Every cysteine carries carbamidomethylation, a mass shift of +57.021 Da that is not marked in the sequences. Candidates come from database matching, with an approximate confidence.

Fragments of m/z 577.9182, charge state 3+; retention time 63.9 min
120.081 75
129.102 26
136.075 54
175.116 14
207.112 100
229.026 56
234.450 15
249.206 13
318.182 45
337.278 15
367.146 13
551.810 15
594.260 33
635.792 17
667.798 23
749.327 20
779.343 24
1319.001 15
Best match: SFYFAAEHLDDM[+15.9949]NR - 90%
Modifications: oxidation on M12 | Molecular formula: C76H106N20O25S | Precursor error: -1.8 ppm | Intensity explained: 63% | Backbone bonds with an ion: 5 of 13 | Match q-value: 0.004 | Protein's organism: Homo sapiens | Order not shown by the fragments: S1-F2, A5-H8, L9-N13
Peak labels: 120.081 imm F; 136.075 imm Y; 175.116 y1; 207.112 a2; 594.260 y10^2+; 635.792 y11-64^2+; 667.798 y11^2+; 749.327 y12^2+; 779.343 y6

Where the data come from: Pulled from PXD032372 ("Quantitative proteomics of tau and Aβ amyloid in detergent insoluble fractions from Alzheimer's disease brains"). Sample source (organism): Homo sapiens. Conditions of this sample: material: frontal cortex; clinical group: Alzheimer's disease. Protease for the digest: trypsin. Spectra from Orbitrap Eclipse, fragmentation method HCD.